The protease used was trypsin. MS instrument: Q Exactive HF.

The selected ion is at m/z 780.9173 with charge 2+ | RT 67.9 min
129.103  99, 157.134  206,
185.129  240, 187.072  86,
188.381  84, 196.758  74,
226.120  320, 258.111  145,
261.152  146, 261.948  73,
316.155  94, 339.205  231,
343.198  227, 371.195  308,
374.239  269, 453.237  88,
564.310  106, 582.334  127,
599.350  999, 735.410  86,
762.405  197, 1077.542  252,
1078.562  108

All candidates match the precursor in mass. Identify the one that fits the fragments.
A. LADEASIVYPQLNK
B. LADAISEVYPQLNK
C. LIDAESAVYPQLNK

Answer: B
Matched b and y fragment ions: 5 for A, 7 for B and 4 for C.

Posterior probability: 0.99
Labelled peaks:
y1-H2O 129.10
a2 157.13
b2 185.13
AD internal 187.07
PQ internal 226.12
y2 261.15
a4 343.20
b4 371.20
y3 374.24
y5-NH3 582.33
y5 599.35
y6 762.41
y9 1077.54